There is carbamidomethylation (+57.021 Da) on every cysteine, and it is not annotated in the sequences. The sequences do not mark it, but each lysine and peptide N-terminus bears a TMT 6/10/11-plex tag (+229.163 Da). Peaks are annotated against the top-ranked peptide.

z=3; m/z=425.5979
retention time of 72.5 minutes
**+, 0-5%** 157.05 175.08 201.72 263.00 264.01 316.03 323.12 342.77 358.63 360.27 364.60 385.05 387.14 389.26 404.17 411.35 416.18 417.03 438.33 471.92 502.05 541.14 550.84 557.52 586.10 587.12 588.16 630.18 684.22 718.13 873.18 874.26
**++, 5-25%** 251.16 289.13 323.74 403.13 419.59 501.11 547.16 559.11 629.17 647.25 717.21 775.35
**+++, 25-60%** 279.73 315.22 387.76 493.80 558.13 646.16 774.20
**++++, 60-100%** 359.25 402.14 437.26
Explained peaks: 289.13 -> y_2 +NR | 402.14 -> y_3 +I | 501.11 -> y_4 +V | 251.16 -> y_4^2+ | 558.13 -> y_5 +G | 279.73 -> y_5^2+ | 629.17 -> y_6 +A | 364.60 -> y_7^2+ +V | 547.16 -> b_3 +LGF | 646.16 -> b_4 +V | 323.74 -> b_4^2+ | 717.21 -> b_5 +A | 359.25 -> b_5^2+ | 774.20 -> b_6 +G | 387.76 -> b_6^2+ | 873.18 -> b_7 +V | 437.26 -> b_7^2+ | 493.80 -> b_8^2+ +I | 550.84 -> b_9^2+ +N | 315.22 -> y_6^2+ or a_1 | 419.59 -> prec-H2O^3+ | 403.13 -> y_3 M+1 | 502.05 -> y_4 M+1 | 559.11 -> y_5 M+1 | 630.18 -> y_6 M+1 | 647.25 -> b_4 M+1 | 718.13 -> b_5 M+1 | 775.35 -> b_6 M+1 | 874.26 -> b_7 M+1
Rank 1: LGFVAGVINR
Match probability: 99%
Precursor error: +0.7 ppm
Explained intensity: 94%
Backbone bonds with an ion: 7 of 9
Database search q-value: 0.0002
Protein match: V-type proton ATPase 116 kDa subunit a 1 (Atp6v0a1, Q9Z1G4)
Taxon: Mus musculus

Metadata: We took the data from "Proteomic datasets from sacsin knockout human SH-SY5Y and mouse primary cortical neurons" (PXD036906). The biological material was derived from Mus musculus. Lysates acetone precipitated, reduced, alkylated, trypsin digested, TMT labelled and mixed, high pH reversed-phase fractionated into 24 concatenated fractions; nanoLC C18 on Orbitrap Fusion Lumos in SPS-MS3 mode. The digestion used trypsin. Tandem mass spectra were obtained by CID. Fragment masses are of low resolution, good to about 0.5 m/z.